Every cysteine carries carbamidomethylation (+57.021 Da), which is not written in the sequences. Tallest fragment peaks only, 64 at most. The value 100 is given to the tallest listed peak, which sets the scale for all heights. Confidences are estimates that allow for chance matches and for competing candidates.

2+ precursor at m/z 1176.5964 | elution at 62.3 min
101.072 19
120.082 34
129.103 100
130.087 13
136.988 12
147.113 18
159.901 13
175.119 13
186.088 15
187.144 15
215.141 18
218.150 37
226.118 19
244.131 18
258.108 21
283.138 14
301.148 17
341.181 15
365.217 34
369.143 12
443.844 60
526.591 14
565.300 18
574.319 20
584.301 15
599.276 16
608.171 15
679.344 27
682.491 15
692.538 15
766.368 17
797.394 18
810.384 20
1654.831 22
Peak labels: 147.113 y1 | 218.150 y2 | 365.217 y3 | 565.300 y5 | 679.344 y6 | 810.384 y7 | 244.131 b2 | 301.148 b3 | 129.103 y1-18 | 130.087 y1-17 | 226.118 b2-18 | 283.138 b3-18 | 584.301 b6-18 | 101.072 Q immonium | 120.082 F immonium
Sequence: DKGSTILSLQEQEIMNAEFAK
Posterior probability: 90%
PTMs: none | Elemental formula: C101H166N26O36S | Theoretical neutral mass: 2351.1679 Da | Mass error: +4.4 ppm | Matched intensity: 54% | From protein: C4-dicarboxylate anaerobic carrier (HMPREF9195_01153, A0AA87NS42) | Protein positions: 212-232 | Residues the ladder does not order: D1-K2, S4-I14, A17-E18

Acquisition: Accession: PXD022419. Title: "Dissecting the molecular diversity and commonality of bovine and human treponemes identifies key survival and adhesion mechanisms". Experimental condition: material: cell pellet. Peptides were generated by digestion with trypsin. The spectra were recorded on Q Exactive.